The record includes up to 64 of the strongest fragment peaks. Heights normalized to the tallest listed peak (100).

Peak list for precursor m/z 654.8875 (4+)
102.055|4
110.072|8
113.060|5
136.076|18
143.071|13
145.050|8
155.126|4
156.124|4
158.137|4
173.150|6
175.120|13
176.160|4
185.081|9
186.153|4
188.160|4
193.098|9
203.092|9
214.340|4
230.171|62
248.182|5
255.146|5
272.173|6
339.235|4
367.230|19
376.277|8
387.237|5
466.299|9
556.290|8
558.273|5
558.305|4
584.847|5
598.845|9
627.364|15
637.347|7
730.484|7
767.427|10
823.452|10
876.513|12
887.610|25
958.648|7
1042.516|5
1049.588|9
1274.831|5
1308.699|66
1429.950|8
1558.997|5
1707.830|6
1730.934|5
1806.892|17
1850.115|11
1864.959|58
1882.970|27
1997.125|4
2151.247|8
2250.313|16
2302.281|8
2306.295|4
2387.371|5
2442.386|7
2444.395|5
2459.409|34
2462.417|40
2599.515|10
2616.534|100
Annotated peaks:
  376.277 y1 +K[+229.1629]
  887.610 y4 +PGK[+229.1629]
  958.648 y5 +A
  1429.950 y7 +NK[+229.1629]
  1558.997 y8 +E
  1850.115 y10 +YQ
  2151.247 y13 +ATE
  2250.313 y14 +V
  367.230 b1 +[+229.1629]-H
  466.299 b2 +V
  767.427 b5 +ATE
  339.235 a1
  2616.534 prec
  102.055 E immonium
  110.072 H immonium
  136.076 Y immonium
  230.171 tag ion
Call: [+229.1629]-HVATEYQENK[+229.1629]APGK[+229.1629]K[+229.1629]
Posterior probability: 0.99
Next best: none in contention
Elemental formula: C106[13C]16H198N26[15N]4O32
Precursor mass error: +0.1 ppm
Backbone bonds with an ion: 8 of 14
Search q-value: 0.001
Protein: Chromosome-associated kinesin KIF4A (KIF4A, O95239)
Organism: Homo sapiens
Residues the ladder does not order: A3-E5, Y6-Q7, N9-K10, P12-K14

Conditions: Species of origin: Homo sapiens. Experimental condition: strain: iPSC line with NKX2-1 GFP and SFTPC tdTomato reporters; material: iPSC-derived alveolar epithelial type 2 cells; genotype: doxycycline-inducible KRAS G12D in AAVS1; extract: whole proteome; tmt mix: doxycycline vs vehicle. Proteolysis was carried out with trypsin. What were the spectra measured on? Q Exactive HF-X. Charge deconvolution was applied to those fragments whose charge was readable.